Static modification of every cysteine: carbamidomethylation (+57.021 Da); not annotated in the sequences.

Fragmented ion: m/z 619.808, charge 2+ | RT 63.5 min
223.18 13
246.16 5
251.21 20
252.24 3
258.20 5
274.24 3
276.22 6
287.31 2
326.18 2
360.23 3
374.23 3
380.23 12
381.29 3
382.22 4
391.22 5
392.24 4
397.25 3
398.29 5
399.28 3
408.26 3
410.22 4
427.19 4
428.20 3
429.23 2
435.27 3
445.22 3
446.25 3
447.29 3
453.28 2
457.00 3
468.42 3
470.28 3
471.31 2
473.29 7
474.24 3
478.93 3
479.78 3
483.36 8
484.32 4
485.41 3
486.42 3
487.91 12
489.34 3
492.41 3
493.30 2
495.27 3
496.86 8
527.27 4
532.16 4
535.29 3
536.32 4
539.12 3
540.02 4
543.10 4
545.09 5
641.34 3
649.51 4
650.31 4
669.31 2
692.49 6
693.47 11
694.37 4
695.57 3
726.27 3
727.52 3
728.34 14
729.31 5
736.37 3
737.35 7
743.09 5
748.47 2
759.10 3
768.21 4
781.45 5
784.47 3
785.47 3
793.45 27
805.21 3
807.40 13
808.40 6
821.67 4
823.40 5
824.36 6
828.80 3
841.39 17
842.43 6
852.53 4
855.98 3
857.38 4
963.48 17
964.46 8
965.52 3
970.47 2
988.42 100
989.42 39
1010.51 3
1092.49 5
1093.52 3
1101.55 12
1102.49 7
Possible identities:
1. HIFISSYDEK 0.99
Molecular formula: C57H83N13O18
Calculated monoisotopic mass: 1237.5979 Da
Cleavages seen: 8 of 9
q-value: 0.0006
Measured neutral mass: 1237.601 Da
Peak assignments: y2 +EK 276.22, y3 +D 391.22, y5 +SY 641.34, y6 +S 728.34, y7 +I 841.39, y8 +F 988.42, y9 +I 1101.55, b2 +HI 251.21, b3 +F 398.29, b8 963.48, b9 +E 1092.49, y2-H2O 258.20, y7-H2O 823.40, y7-NH3 824.36, y8-H2O 970.47, b3-H2O 380.23, a2 223.18, a4 483.36, b3-H2O 13C 381.29, y6 13C 729.31, y7 13C 842.43, b8 13C 964.46, y8 13C 989.42, b9 13C 1093.52, y9 13C 1102.49

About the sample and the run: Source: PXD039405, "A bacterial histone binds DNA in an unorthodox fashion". Sample conditions: organism: Bdellovibrio bacteriovorus; material: cells; extract: sucrose gradient top fraction (soluble cytosolic proteins); method: LTQ Orbitrap Velos, CID, 120 min stepped gradient. Digestion enzyme: trypsin. Ion dissociation was performed by CID. The fragment scans are low resolution (about ±0.5 m/z).